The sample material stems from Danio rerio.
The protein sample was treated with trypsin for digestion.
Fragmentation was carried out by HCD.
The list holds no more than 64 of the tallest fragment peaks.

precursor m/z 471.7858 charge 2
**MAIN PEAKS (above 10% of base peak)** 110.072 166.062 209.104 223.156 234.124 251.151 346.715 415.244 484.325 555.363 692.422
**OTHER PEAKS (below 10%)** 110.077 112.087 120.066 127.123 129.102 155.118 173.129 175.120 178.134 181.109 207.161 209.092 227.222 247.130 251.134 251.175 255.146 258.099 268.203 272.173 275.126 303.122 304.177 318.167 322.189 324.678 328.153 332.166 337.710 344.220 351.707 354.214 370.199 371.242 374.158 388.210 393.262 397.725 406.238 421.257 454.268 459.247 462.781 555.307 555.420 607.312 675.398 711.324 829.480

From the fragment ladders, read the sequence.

Taking the precursor at m/z 471.7858 with its charge of 2+, we get a neutral mass of 941.557 Da.

From the C-terminus, the y series, with water plus one proton (19.018) as its origin:
y1 175.120: +156.102 = R
y2 272.173: +97.053 = P
y3 371.242: +99.069 = V
y4 484.325: +113.083 = L/I
y5 555.363: +71.038 = A
y6 692.422: +137.059 = H
y7 829.480: +137.058 = H
From the end of the y ladder to the whole peptide (MH+): 113.08 = L/I

Reading from the N-terminal end, the b series starts at a proton (1.007):
b2 251.151: +250.144 = maybe H + L/I; order not shown
b3 388.210: +137.059 = H
b4 459.247: +71.037 = A

The peptide assignment is IHHAIVPR, for which the calculated mass is 941.556 Da. The masses do not tell L from I, so that choice is not read from the ladders.

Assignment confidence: confident, 99%
Peak annotations: y6 692.422, y5 555.363, y6²⁺ 346.715, imm. H 110.072, b2 251.151, y7²⁺ 415.244, y4 484.325, a2 223.156, internal-HA 209.104, y2-NH3 255.146, internal-HH 275.126, internal-HAIV 421.257, y2 272.173, b3 388.210, b3-H2O 370.199, internal-HAI 322.189, y3 371.242, y1 175.120, internal-HA-CO 181.109, y6-NH3 675.398, internal-HH-CO 247.130, p-H2O²⁺ 462.781, y7 829.480, b4 459.247, y3-NH3 354.214, imm. R-NH3 112.087